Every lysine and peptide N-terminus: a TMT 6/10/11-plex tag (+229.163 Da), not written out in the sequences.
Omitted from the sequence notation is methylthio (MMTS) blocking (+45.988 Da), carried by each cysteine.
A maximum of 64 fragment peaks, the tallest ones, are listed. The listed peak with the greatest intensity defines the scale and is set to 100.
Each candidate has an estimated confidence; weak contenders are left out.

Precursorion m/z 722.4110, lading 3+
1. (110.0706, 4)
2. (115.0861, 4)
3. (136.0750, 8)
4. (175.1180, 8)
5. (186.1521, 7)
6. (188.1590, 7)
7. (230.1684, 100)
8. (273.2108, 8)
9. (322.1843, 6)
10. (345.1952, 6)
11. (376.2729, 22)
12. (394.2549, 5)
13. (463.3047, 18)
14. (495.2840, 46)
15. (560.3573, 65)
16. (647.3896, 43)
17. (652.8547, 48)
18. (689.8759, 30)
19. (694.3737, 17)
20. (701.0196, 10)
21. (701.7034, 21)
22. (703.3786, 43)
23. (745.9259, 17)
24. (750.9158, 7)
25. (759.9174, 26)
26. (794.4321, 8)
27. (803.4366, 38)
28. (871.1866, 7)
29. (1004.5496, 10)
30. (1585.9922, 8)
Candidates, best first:
1) AKESDLSDTLSPSK (0.99)
Mods: only the fixed ones | Monoisotopic mass: 2164.2196 Da | Precursor error: -3.9 ppm | Bonds covered: 8 of 13 | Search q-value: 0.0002 | Neutral mass: 2164.211 Da | Order not fixed by the main ion series: A1-E3, S4-D5, L6-D8
Assigned peaks: cleaved tag = 230.1684 | a(1) = 273.2108 | y(1) = 376.2729 | b(3)²⁺ = 394.2549 | y(2) = 463.3047 | b(5)²⁺ = 495.2840 | y(3) = 560.3573 | y(4) = 647.3896 | b(8)²⁺ = 652.8547 | b(9)-H2O²⁺ = 694.3737 | b(9)²⁺ = 703.3786 | b(10)-H2O²⁺ = 750.9158 | b(10)²⁺ = 759.9174 | b(11)-H2O²⁺ = 794.4321 | b(11)²⁺ = 803.4366

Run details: Species listed for the study: Mus musculus and Rattus norvegicus. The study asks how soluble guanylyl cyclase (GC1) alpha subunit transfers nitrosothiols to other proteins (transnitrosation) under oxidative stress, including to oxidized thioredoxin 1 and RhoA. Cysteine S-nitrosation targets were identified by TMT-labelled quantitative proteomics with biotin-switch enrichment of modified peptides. The enzyme used for digestion was trypsin. Measurements were performed with Q Exactive HF as the instrument.